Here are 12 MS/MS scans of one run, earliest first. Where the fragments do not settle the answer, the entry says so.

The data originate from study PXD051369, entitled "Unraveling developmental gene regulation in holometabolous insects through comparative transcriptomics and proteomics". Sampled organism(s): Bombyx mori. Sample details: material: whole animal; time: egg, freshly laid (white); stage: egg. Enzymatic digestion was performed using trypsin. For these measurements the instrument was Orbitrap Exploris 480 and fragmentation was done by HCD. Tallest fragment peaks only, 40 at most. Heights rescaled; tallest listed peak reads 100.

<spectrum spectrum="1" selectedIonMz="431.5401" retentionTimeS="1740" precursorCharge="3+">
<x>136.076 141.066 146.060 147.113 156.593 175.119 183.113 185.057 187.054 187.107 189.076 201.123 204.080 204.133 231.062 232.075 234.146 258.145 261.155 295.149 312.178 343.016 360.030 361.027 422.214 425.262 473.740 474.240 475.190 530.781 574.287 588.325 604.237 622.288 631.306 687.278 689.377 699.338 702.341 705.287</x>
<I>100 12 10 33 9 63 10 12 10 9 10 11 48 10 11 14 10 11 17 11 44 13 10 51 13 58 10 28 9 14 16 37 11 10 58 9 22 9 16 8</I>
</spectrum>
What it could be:
#1 KADC[Carbamidomethyl]ETYLHR (confidence 0.99)
Fragment matches:
136.08,Y immonium
175.12,y1
425.26,y3
312.18,y2
588.33,y4
689.38,y5
295.15,y2-NH3
604.24,b5
183.11,b2-NH3
156.59,y2^2
687.28,b6-H2O
705.29,b6

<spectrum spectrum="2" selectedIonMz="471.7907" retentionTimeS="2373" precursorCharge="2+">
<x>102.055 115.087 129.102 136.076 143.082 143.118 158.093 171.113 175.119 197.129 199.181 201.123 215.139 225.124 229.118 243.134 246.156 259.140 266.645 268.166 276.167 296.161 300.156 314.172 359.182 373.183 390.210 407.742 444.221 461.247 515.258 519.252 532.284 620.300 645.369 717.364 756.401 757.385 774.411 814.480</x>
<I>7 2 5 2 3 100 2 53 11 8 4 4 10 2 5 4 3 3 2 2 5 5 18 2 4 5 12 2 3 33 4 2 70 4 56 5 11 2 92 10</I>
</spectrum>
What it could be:
#1 KPSALSAIR (confidence 0.90)
Fragment matches:
175.12,y1
814.48,y8
296.16,b3-NH3
158.09,y1-NH3
407.74,y8^2

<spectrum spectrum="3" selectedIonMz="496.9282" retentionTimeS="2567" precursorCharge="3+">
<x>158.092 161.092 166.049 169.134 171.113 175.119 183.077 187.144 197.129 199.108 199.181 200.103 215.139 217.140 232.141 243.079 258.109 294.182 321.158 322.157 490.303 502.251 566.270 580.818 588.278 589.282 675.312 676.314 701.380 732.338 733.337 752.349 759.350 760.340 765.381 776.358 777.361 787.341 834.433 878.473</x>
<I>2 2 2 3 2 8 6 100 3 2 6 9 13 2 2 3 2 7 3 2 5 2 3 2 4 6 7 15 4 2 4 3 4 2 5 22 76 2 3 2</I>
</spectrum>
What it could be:
#1 AQEPTKNETPVFK (confidence 0.90)
Fragment matches:
200.10,b2
294.18,y2
183.08,b2-NH3
490.30,y4
834.43,y7
197.13,y3^2
580.82,y10^2

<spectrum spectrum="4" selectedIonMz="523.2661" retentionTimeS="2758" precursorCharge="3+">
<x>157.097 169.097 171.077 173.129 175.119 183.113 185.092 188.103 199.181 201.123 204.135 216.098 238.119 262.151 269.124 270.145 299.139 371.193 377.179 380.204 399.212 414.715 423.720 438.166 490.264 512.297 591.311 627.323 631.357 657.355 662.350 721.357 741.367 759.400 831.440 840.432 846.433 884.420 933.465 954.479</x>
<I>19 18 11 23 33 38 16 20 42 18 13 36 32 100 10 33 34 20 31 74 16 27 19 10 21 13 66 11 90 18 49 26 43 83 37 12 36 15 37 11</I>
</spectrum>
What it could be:
#1 IIGSGGENVNDISHR (confidence 0.99)
Fragment matches:
741.37,y6
199.18,a2
175.12,y1
399.21,y3
512.30,y4
840.43,y7
627.32,y5
954.48,y8

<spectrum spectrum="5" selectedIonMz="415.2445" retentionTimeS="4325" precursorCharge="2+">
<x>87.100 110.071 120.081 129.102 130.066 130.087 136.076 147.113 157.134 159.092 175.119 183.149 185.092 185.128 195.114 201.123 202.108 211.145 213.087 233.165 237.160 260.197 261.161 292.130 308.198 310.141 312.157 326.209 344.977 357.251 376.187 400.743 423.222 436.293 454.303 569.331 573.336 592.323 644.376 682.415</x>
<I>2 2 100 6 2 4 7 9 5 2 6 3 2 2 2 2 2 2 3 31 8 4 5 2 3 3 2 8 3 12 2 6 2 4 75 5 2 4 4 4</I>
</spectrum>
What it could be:
#1 FLDPPLK (confidence 0.99)
Fragment matches:
120.08,F immonium
454.30,y4
233.17,a2
357.25,y3
147.11,y1
129.10,y1-H2O
569.33,y5
261.16,b2
130.09,y1-NH3
260.20,y2
682.42,y6
436.29,y4-H2O
310.14,internal DPP
308.20,internal PPL
183.15,internal PL-CO
213.09,internal DP
211.15,internal PL
376.19,b3
195.11,internal PP
185.09,internal DP-CO
423.22,internal LDPP

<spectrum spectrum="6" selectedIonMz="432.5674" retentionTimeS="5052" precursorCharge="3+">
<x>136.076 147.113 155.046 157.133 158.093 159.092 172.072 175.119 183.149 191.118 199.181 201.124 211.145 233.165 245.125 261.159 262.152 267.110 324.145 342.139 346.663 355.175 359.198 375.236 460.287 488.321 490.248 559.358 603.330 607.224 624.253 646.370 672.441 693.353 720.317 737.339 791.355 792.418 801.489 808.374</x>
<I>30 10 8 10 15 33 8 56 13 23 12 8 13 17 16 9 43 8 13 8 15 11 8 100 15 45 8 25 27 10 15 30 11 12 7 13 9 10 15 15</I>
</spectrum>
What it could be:
#1 GNWHELAILSR (confidence 0.99)
Fragment matches:
375.24,y3
175.12,y1
488.32,y4
262.15,y2
159.09,W immonium
559.36,y5
245.13,y2-NH3
801.49,y7
808.37,b7
624.25,b5
158.09,y1-NH3
324.15,internal WH
737.34,b6
672.44,y6
607.22,b5-NH3
791.36,b7-NH3
155.05,b2-NH3
201.12,internal LS
172.07,b2
267.11,internal HE
720.32,b6-NH3

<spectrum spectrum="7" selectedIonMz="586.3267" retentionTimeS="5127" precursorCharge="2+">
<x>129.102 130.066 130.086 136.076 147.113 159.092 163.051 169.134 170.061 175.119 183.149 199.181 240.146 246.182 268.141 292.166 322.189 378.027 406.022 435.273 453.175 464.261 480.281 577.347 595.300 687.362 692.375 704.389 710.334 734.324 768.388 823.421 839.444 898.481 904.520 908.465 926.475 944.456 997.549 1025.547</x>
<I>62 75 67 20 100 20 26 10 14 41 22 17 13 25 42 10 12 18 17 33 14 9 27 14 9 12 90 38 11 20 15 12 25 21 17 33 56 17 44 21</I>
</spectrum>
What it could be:
#1 [Gln->pyro-Glu]-QRPVIDFSVK (confidence 0.99)
Fragment matches:
147.11,y1
692.38,b6
130.09,y1-NH3
129.10,y1-H2O
926.48,b8
997.55,a9
268.14,b2
908.47,b8-H2O
480.28,y4
839.44,b7
246.18,y2
898.48,a8
1025.55,b9
904.52,y8
577.35,b5
240.15,a2
464.26,b4

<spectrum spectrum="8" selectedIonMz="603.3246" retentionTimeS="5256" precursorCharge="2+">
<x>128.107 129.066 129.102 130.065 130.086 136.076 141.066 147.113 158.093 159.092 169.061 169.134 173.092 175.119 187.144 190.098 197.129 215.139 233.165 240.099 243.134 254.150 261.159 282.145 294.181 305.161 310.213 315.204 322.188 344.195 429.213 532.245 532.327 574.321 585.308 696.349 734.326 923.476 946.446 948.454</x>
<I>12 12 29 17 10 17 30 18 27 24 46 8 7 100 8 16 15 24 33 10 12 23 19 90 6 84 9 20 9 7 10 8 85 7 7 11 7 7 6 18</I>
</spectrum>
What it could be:
#1 LEEFIEALNK (confidence 0.90)
Fragment matches:
129.10,y1-H2O
215.14,a2
261.16,y2
147.11,y1
243.13,b2
130.09,y1-NH3
574.32,y5

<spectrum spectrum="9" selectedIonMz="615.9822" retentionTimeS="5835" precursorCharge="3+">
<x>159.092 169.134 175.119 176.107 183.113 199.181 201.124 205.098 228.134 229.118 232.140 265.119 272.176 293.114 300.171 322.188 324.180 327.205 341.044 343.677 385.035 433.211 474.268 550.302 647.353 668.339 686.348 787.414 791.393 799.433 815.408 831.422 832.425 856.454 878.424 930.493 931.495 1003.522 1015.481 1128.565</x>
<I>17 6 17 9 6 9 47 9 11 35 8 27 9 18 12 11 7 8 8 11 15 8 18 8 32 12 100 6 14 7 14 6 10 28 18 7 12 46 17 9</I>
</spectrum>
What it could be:
#1 YEVGAVVLHSPLMSGMR (confidence 0.90)
Fragment matches:
265.12,a2
878.42,y8
293.11,b2
175.12,y1
1015.48,y9
791.39,y7
1128.57,y10

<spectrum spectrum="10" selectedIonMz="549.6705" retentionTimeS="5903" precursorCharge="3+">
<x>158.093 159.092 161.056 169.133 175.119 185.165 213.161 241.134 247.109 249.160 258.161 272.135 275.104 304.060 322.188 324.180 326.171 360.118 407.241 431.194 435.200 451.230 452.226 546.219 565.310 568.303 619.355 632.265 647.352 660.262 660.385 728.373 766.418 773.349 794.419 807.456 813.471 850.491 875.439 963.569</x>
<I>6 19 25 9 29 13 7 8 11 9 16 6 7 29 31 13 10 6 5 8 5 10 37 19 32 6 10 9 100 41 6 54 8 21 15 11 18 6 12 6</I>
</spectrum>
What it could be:
#1 IVLASSILTHVAAPVR (confidence 0.90)
Fragment matches:
175.12,y1
185.17,a2
213.16,b2
963.57,y9
850.49,y8
158.09,y1-NH3

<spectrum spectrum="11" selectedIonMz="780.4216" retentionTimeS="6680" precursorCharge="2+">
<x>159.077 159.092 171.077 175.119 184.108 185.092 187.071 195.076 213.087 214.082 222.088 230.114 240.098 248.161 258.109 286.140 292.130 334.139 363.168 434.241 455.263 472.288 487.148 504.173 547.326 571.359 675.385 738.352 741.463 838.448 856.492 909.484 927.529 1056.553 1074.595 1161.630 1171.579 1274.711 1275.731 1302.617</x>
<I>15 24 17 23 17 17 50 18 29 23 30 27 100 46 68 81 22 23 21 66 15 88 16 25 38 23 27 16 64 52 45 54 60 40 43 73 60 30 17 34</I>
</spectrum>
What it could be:
#1 DAVLSFADGLVPTVR (confidence 0.90)
Fragment matches:
472.29,y4
286.14,b3
1161.63,y11
741.46,y7
927.53,y9
187.07,b2
856.49,y8
1074.60,y10
1274.71,y12
571.36,y5
175.12,y1
334.14,internal FAD
455.26,y4-NH3
159.08,a2

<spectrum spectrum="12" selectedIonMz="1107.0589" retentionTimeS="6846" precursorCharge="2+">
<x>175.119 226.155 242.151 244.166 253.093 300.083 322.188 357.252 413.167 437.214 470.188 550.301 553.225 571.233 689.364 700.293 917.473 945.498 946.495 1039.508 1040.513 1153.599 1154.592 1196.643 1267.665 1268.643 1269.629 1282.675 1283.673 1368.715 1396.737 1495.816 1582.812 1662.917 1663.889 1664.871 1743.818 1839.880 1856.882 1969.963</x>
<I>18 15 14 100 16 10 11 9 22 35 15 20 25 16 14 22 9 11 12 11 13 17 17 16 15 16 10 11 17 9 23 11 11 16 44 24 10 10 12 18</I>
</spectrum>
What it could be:
#1 IQENFNVFDFQLTLEDIK (confidence 0.60)
Fragment matches:
242.15,b2
1368.72,y11